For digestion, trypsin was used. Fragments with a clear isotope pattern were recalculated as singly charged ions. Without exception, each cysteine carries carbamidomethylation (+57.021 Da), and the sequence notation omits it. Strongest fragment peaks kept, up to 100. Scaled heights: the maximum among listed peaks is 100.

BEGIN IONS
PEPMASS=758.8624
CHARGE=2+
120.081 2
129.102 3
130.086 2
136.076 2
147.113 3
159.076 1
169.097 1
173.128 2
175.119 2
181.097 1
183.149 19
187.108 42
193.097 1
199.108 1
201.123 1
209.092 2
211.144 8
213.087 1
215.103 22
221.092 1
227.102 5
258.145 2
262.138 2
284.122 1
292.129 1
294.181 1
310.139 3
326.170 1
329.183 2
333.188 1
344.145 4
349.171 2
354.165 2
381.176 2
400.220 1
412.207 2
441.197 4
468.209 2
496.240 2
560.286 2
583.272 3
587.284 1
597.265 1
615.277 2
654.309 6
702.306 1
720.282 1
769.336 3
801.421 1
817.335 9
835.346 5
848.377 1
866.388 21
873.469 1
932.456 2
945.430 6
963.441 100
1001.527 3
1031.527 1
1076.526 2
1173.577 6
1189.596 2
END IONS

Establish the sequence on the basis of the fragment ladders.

The precursor, m/z 758.8624 with charge state 2+, has neutral mass 1515.710 Da.

Take water plus a proton (19.018) as the start and read the y series from the C-terminus:
y1 147.113: +128.095 = K
y2 262.138: +115.025 = D
y3 349.171: +87.033 = S
y4 496.240: +147.069 = F
y5 583.272: +87.032 = S
y6 654.309: +71.037 = A
y7 769.336: +115.027 = D
y8 866.388: +97.052 = P
y9 963.441: +97.053 = P
y10 1076.526: +113.085 = L/I
y11 1173.577: +97.051 = P
From the last y ion to the whole peptide (MH+): 343.14 = an open gap

b series, read from the N-terminus, beginning at a proton (1.007):
b2 215.103: +214.096 = a gap, perhaps D + V
b3 344.145: +129.042 = E
b4 441.197: +97.052 = P

That gives (214.096 Da)EPLPPDASFSDK; these steps do not settle the rest. I and L are not distinguished.

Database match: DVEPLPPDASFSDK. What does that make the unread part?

214.096 = DV (calculated 214.095)
The peptide's calculated mass is 1515.709 Da.

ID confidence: near certain
Fragment annotation:
| m/z | ion |
|---|---|
| 963.441 | y9 |
| 187.108 | a2 |
| 215.103 | b2 |
| 866.388 | y8 |
| 183.149 | internal PL-CO |
| 211.144 | internal PL |
| 945.430 | y9-H2O |
| 654.309 | y6 |
| 1173.577 | y11 |
| 227.102 | internal EP |
| 441.197 | b4 |
| 344.145 | b3 |
| 769.336 | y7 |
| 147.113 | y1 |
| 310.139 | internal PPD |
| 583.272 | y5 |
| 129.102 | y1-H2O |
| 209.092 | internal EP-H2O |
| 381.176 | internal PPDA |
| 1076.526 | y10 |
| 468.209 | internal PPDAS |
| 349.171 | y3 |
| 262.138 | y2 |
| 615.277 | internal PPDASF |
| 496.240 | y4 |
| 130.086 | y1-NH3 |
| 120.081 | imm F |
| 159.076 | internal AS |
| 326.170 | internal VEP |
| 213.087 | internal PD |
| 284.122 | internal PDA |
| 848.377 | y8-H2O |
| 199.108 | internal EP-CO |